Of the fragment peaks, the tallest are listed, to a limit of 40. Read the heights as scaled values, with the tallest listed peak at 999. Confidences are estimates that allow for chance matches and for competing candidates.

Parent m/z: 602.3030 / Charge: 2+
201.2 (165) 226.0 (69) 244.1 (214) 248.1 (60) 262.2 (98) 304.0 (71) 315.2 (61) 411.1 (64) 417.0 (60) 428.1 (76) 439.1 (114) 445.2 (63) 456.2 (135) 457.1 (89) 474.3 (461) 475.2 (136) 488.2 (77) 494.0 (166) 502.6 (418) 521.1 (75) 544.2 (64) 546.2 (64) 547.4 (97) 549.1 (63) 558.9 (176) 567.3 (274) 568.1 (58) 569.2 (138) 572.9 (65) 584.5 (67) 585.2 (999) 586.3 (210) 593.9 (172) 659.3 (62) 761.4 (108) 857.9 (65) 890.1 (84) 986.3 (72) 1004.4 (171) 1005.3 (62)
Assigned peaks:
ion	m/z
y2+	262.2
y4+	546.2
y5+	659.3
y7++	445.2
y8++	502.6
b2+	201.2
b3+	315.2
y2-H2O+	244.1
Peptide call: AENETLRQDK (fairly high, 95%)
Formula: C48H82N16O20 | Theoretical neutral mass: 1202.5891 Da | Precursor mass error: +1.9 ppm | Matched intensity: 20% | Cleavages seen: 5 of 9 | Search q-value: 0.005 | Source protein: Uncharacterized membrane protein YttA (yttA, Q795Q5) | Measured neutral mass: 1202.591 Da | Stretches of unproven order: A1-E2, E4-T5, R7-Q8, D9-K10

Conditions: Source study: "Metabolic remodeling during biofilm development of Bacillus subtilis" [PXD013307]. The sample material stems from Bacillus subtilis subsp. subtilis NCIB 3610 = ATCC 6051 = DSM 10. Conditions of this sample: strain: NCIB 3610; material: pellicle biofilm cells; time: 32 h. Digestion of the proteins employed trypsin. Which fragmentation method? HCD. Fragment m/z values are accurate only to about 0.5.